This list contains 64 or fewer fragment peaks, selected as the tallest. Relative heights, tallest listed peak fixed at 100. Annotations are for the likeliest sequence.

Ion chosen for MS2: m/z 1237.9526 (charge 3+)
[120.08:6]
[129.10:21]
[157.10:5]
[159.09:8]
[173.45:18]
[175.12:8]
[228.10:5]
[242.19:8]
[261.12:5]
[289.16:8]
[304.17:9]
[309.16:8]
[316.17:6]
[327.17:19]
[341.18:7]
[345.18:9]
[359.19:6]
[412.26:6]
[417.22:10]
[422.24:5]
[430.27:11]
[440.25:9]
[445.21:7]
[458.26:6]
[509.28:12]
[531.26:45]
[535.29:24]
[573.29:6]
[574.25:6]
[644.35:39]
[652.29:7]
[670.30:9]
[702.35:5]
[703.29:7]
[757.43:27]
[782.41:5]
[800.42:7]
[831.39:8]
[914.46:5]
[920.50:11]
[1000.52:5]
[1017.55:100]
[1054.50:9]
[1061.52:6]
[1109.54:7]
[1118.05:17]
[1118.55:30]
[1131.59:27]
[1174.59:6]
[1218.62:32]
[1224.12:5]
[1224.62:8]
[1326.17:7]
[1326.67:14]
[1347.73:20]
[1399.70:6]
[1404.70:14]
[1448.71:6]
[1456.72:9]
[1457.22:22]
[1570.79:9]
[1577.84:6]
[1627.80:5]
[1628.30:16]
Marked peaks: {"y8": 1017.55, "y4": 531.26, "y5": 644.35, "y10": 1218.62, "b11": 1118.55, "y6": 757.43, "y9": 1131.59, "y24^2+i": 1457.22, "a2": 129.10, "b4-H2O": 327.17, "y18^2": 1118.05, "y27^2+i": 1628.30, "y11": 1404.70, "y22^2+i": 1326.67, "y8^2": 509.28, "a5": 430.27, "y7": 920.50, "y3": 417.22, "b5-H2O": 440.25, "b4": 345.18, "int(GFV)": 304.17, "b7-NH3": 670.30, "y24^2": 1456.72, "y20^2+i": 1224.62, "imm W": 159.09, "y2": 289.16, "int(IK)": 242.19, "y1": 175.12, "b8": 800.42, "int(PFAEEE)": 703.29, "y22^2": 1326.17, "int(PFAE)": 445.21, "y18-NH3^2": 1109.54, "int(GSTI)": 359.19, "b6": 573.29, "b10": 1061.52, "y23^2": 1399.70, "int(PFAEE)": 574.25, "b5": 458.26, "imm F": 120.08, "int(PFA)": 316.17, "y19^2": 1174.59, "b2": 157.10, "int(PY)": 261.12, "y8-NH3": 1000.52, "b9": 914.46, "b8-H2O": 782.41, "y27^2": 1627.80, "y20^2": 1224.12}
Ranking: {"VGSTIDNLNFGFVIKPFAEEEWSNPYLLNQNR": "99%"}
Elemental formula: C170H251N43O51 | Theoretical neutral mass: 3710.8369 Da | Bonds covered: 22 of 31 | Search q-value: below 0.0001 | Source protein: Outer membrane protein (SMUL_1271, A0AA86AMV4) | Species: Sulfurospirillum multivorans | Stretches of unproven order: V1-G2, S3-T4, N7-L8, K15-E21

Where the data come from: Species listed for the study: Sulfurospirillum multivorans and Sulfurospirillum cavolei NBRC 109482. Experimental condition: material: cells; extract: crude extract, short SDS gel cleanup. The protein sample was treated with trypsin for digestion. MS/MS on Orbitrap Fusion, fragmentation by HCD.